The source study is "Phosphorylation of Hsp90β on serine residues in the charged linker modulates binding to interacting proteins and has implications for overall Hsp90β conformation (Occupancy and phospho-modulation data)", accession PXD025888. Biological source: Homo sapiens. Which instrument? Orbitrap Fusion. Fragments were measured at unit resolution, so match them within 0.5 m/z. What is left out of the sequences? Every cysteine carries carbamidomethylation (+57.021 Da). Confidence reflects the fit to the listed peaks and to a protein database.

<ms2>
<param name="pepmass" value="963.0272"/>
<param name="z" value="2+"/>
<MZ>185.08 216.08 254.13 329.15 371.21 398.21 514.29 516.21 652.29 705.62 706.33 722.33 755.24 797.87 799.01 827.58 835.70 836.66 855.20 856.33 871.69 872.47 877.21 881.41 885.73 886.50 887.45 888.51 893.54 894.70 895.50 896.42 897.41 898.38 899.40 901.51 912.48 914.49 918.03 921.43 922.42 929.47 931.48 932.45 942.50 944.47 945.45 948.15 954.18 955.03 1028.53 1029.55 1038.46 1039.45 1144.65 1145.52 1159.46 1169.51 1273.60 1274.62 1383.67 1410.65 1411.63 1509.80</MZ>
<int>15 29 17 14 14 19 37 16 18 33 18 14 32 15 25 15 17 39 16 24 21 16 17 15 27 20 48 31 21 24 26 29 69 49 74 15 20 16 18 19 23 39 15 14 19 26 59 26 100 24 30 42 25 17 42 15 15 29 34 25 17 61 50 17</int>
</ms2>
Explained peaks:
m/z 254.13: y(2)+
m/z 514.29: y(4)+
m/z 893.54: y(7)+
m/z 1029.55: y(8)+
m/z 1144.65: y(9)+
m/z 1273.60: y(10)+
m/z 1410.65: y(11)+
m/z 1509.80: y(12)+
m/z 799.01: y(13)++
m/z 912.48: y(15)++
m/z 216.08: b(2)+
m/z 329.15: b(3)+
m/z 652.29: b(6)+
m/z 896.42: b(8)+
m/z 836.66: b(14)++
m/z 398.21: b(4)-H2O+
m/z 1383.67: a(12)+
m/z 706.33: b(12)++ or y(11)++
m/z 755.24: y(12)++ or b(13)++
m/z 954.18: p-H2O++
m/z 1145.52: y(9)+ 13C
m/z 1274.62: y(10)+ 13C
Top hit: TNLSVHEDK[+8.0142]NR[+10.0083]VPYVK[+8.0142] 0.99
Elemental formula: C65[13C]18H135N17[15N]8O26
Monoisotopic mass: 1924.0377 Da
Matched intensity: 38%
Cleavages seen: 11 of 15
Protein: Kinesin-1 heavy chain (KIF5B, P33176)
Location: 151-166
Taxon: Homo sapiens
Precursor neutral mass: 1924.040 Da